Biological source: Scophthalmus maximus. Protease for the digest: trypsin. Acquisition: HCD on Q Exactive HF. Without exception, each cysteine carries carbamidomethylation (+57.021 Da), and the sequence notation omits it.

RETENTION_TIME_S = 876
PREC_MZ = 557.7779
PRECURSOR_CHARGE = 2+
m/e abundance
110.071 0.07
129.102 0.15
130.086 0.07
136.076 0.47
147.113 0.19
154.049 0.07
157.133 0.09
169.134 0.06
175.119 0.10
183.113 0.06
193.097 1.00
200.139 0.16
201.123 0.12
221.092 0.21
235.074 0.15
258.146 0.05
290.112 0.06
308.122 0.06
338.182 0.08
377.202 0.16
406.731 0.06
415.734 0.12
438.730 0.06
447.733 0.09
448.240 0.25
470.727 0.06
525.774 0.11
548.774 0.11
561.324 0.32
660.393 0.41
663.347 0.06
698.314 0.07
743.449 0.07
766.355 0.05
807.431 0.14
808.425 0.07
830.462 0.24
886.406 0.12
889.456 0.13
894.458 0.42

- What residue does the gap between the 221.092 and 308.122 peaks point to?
  The gap is 87.030, which matches serine (S), residue mass 87.032.

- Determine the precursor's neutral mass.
  Neutral mass: 1113.541 Da; formula: (m/z − 1.00728) × 2.

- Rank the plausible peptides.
  GYSM(ox)VLATEK (99%)

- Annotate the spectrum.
  129.102 y1-H2O, 130.086 y1-NH3, 136.076 Y immonium, 147.113 y1, 193.097 a2, 221.092 b2, 235.074 int. SM(ox), 258.146 y2-H2O, 290.112 b3-H2O, 308.122 b3, 377.202 y3, 415.734 y8-CH4SO(2+), 438.730 y8-H2O(2+), 447.733 y8(2+), 448.240 y4, 525.774 p-CH4SO(2+), 548.774 p-H2O(2+), 561.324 y5, 660.393 y6, 807.431 y7, 830.462 y8-CH4SO, 894.458 y8

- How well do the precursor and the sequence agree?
  +3.3 ppm, based on a calculated m/z of 557.7761.

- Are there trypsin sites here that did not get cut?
  The peptide contains none.